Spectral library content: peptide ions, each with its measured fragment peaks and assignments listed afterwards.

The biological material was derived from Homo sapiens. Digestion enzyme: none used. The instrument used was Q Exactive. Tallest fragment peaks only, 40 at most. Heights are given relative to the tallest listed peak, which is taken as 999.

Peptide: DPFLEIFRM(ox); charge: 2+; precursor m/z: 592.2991
120.075 353 | 133.086 118 | 136.076 31 | 185.092 246 = a2 | 196.061 40 |
213.087 285 = b2 | 215.103 44 | 217.134 81 = internal PF-CO | 233.165 108 = internal FL-CO | 245.129 94 = internal PF |
261.159 49 = internal FL | 322.155 57 = y2 | 328.188 65 | 331.099 32 | 342.145 86 = b3-H2O |
355.071 48 | 358.213 33 = internal PFL | 360.156 536 = b3 | 405.224 62 = y3-CH4SO | 445.244 36 = a4 |
469.223 193 = y3 | 473.240 124 = b4 | 487.254 30 = internal PFLE | 518.309 158 = y4-CH4SO | 546.302 34 = internal EIFR |
564.305 31 | 582.308 363 = y4 | 602.282 102 = b5 | 620.328 36 | 629.340 35 |
647.352 595 = y5-CH4SO | 693.339 108 = y5-H2O | 711.350 999 = y5 | 760.435 548 = y6-CH4SO | 806.426 65 = y6-H2O |
824.435 834 = y6 | 907.504 393 = y7-CH4SO | 953.492 29 = y7-H2O | 971.502 469 = y7 | 1068.552 95 = y8
Posterior probability: 0.99

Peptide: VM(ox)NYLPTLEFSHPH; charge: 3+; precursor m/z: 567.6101
120.078 499 = Imm-F | 129.102 209 | 136.076 979 = Imm-Y | 145.097 264 | 165.055 508 |
166.086 341 | 173.092 360 | 174.055 82 | 182.081 999 | 191.118 129 |
213.087 90 | 231.097 132 | 247.109 154 = b2 | 253.130 161 = y2 | 272.160 98 |
283.147 196 | 293.112 302 | 431.156 96 | 435.150 135 | 453.200 732 |
469.230 120 | 470.224 77 | 518.188 179 | 524.216 107 = b4 | 558.296 107 |
558.785 94 | 604.320 191 | 624.286 115 = y5 | 637.301 85 = b5 | 647.227 121 |
753.329 120 = y6 | 754.378 170 | 778.376 78 | 789.342 110 | 800.444 496 |
823.343 167 | 866.415 92 = y7 | 869.400 383 | 968.465 145 | 970.412 83
Posterior probability: 0.99

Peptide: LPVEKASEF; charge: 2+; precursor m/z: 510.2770
120.074 62 | 129.102 54 | 136.076 28 | 166.086 126 = y1 | 169.133 130 = internal PV-CO |
183.149 73 = a2 | 197.128 63 = internal PV | 211.144 51 = b2 | 231.113 27 | 240.134 37 = internal EK-H2O |
258.145 20 = internal EK | 263.106 35 | 277.118 36 = y2-H2O | 326.172 30 = internal PVE | 331.099 30 |
380.198 26 | 416.213 17 = internal EKAS | 428.251 34 = internal VEKA | 437.727 30 | 444.727 33 = y8-H2O++ |
489.183 21 | 507.299 23 | 525.305 45 = internal PVEKA | 527.245 18 | 545.256 34 |
581.294 91 = y5 | 612.333 44 = internal PVEKAS | 644.323 59 | 646.329 21 | 692.325 56 = y6-H2O |
710.335 286 = y6 | 723.366 81 | 741.376 167 | 777.390 24 | 791.395 24 = y7-H2O |
809.406 350 = y7 | 854.456 18 = b8 | 888.447 24 = y8-H2O | 906.458 999 = y8 | 1019.552 72
Posterior probability: 0.99

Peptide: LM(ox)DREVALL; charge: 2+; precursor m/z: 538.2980
120.079 13 | 132.102 88 = y1 | 157.133 32 = internal AL-CO | 180.102 21 | 182.048 10 |
185.128 32 = internal AL | 245.186 89 = y2 | 299.061 23 | 331.098 11 | 331.153 15 = b5++ |
417.033 16 | 571.284 12 | 601.111 32 | 661.296 60 = b5 | 668.371 11 |
684.365 17 | 696.365 34 = b6-CH4SO | 718.319 56 | 732.366 185 = a6 | 739.411 39 |
740.404 11 | 760.366 240 = b6 | 767.403 226 = b7-CH4SO | 803.410 194 = a7 | 815.462 33 = y7 |
831.403 999 = b7 | 845.424 12 | 852.494 52 | 880.487 129 = b8-CH4SO | 898.499 12 = y8-CH4SO |
916.494 142 = a8 | 944.488 245 = b8 | 961.590 21 | 962.499 19 = y8 | 1074.678 87
Posterior probability: 0.99

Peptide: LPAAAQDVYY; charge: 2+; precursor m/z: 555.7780
120.076 213 | 136.076 999 = Imm-Y | 146.060 115 | 165.055 228 | 166.086 66 |
182.081 449 = y1 | 217.133 43 | 221.128 81 | 237.087 72 | 240.135 57 = internal PAA |
250.119 134 | 300.120 51 | 303.111 58 | 311.171 80 = internal PAAA | 345.145 214 = y2 |
353.218 47 = b4 | 424.255 58 = b5 | 439.231 101 = internal PAAAQ | 472.676 46 | 484.238 57 |
536.246 44 | 546.707 57 | 552.317 63 = b6 | 570.266 45 | 647.305 50 |
653.330 144 | 667.341 555 = b7 | 717.343 69 | 738.414 111 = a8 | 766.410 209 = b8 |
768.366 76 | 781.427 79 | 832.370 109 | 865.453 46 | 925.336 72 |
945.339 129 | 962.361 74 | 962.504 151 | 1073.417 73 | 1091.402 231
Posterior probability: 0.99